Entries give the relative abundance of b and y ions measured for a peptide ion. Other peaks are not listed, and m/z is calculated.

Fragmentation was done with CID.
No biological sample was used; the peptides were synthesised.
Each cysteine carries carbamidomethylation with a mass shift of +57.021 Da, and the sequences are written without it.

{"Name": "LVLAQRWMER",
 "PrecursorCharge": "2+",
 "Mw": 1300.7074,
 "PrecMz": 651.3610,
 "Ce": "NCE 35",
 "mz": [213.160, 304.162, 326.244, 341.224, 389.195, 397.281, 434.264, 435.202, 453.224, 488.743, 525.340, 545.285, 564.305, 621.281, 681.441, 777.382, 867.520, 905.441, 976.478, 998.560, 1089.562, 1127.603, 1188.631],
 "rel": [17, 6, 9, 1, 3, 3, 1, 14, 3, 10, 3, 23, 3, 58, 21, 3, 9, 2, 3, 21, 3, 100, 1],
 "assignment": ["b2", "y2", "b3", "b6(2+)", "y5(2+)", "b4", "b7(2+)", "y3", "y6(2+)", "y7(2+)", "b5", "y8(2+)", "b9(2+)", "y4", "b6", "y5", "b7", "y6", "y7", "b8", "y8", "b9", "y9"]}

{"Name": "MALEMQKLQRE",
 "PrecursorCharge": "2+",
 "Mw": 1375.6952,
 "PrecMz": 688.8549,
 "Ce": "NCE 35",
 "mz": [203.085, 304.162, 316.169, 337.203, 401.233, 432.220, 445.212, 466.753, 473.248, 531.274, 537.278, 545.304, 576.252, 587.816, 615.328, 623.335, 673.399, 704.311, 801.458, 832.406, 932.498, 945.490, 1061.541, 1073.548, 1174.625, 1229.649, 1245.662],
 "rel": [2, 18, 14, 2, 1, 21, 16, 11, 4, 21, 1, 59, 9, 73, 100, 39, 31, 9, 46, 8, 63, 21, 29, 13, 11, 4, 3],
 "assignment": ["b2", "y2", "b3", "y5(2+)", "y6(2+)", "y3", "b4", "y7(2+)", "b8(2+)", "y8(2+)", "b9(2+)", "y4", "b5", "y9(2+)", "b10(2+)", "y10(2+)", "y5", "b6", "y6", "b7", "y7", "b8", "y8", "b9", "y9", "b10", "y10"]}

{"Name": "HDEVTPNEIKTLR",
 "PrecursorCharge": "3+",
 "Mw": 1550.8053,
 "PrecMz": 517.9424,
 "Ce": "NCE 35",
 "mz": [175.119, 195.129, 241.106, 253.093, 259.176, 288.203, 291.630, 315.719, 340.156, 380.240, 382.136, 389.251, 397.177, 437.261, 461.699, 481.204, 485.788, 517.346, 518.241, 536.311, 582.252, 582.288, 585.846, 630.430, 632.812, 650.367, 679.305, 689.354, 707.880, 759.472, 793.348, 873.515, 922.390, 970.568, 1035.474, 1071.616, 1163.569, 1170.684],
 "rel": [9, 1, 1, 27, 2, 5, 2, 19, 1, 2, 8, 45, 1, 6, 11, 20, 49, 1, 1, 29, 37, 37, 19, 24, 4, 65, 1, 3, 100, 11, 8, 4, 24, 19, 7, 5, 1, 1],
 "assignment": ["y1", "y3(2+)", "b4(2+)", "b2", "y4(2+)", "y2", "b5(2+)", "y5(2+)", "b6(2+)", "y6(2+)", "b3", "y3", "b7(2+)", "y7(2+)", "b8(2+)", "b4", "y8(2+)", "y4", "b9(2+)", "y9(2+)", "b5", "b10(2+)", "y10(2+)", "y5", "b11(2+)", "y11(2+)", "b6", "b12(2+)", "y12(2+)", "y6", "b7", "y7", "b8", "y8", "b9", "y9", "b10", "y10"]}